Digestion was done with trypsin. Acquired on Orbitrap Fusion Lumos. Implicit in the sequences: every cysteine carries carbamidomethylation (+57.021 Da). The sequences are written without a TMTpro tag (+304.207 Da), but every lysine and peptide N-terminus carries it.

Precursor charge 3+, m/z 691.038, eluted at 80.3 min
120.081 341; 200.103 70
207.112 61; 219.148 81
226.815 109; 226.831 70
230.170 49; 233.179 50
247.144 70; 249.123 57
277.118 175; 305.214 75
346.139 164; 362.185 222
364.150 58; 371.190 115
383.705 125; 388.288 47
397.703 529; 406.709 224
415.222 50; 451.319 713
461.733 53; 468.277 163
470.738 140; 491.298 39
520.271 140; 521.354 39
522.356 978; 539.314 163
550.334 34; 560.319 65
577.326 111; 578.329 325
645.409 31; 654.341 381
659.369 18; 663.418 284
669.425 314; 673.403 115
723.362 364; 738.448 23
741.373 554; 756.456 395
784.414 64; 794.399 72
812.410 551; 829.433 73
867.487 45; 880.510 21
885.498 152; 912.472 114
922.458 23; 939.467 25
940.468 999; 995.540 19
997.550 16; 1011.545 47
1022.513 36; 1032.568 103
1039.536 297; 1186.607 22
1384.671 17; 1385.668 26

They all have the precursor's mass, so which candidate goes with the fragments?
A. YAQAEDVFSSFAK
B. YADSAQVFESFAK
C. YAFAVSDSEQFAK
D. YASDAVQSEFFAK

Answer: B

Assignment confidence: confident, 99%
Fragment ions: 451.319 y1, 522.356 y2, 669.425 y3, 756.456 y4, 885.498 y5, 1032.568 y6, 468.277 b1, 539.314 b2, 654.341 b3, 741.373 b4, 812.410 b5, 940.468 b6, 1039.536 b7, 1186.607 b8, 738.448 y4-H2O, 867.487 y5-H2O, 723.362 b4-H2O, 794.399 b5-H2O, 922.458 b6-H2O, 1022.513 b7-NH3, 1384.671 b10-H2O, 784.414 a5, 912.472 a6, 1011.545 a7, 200.103 int(AQ), 219.148 int(VF-CO), 247.144 int(VF), 249.123 int(FE-CO), 277.118 int(FE), 346.139 int(FES-H2O), 364.150 int(FES), 120.081 imm F, 305.214 cleaved tag, 1385.668 b10-H2O M+1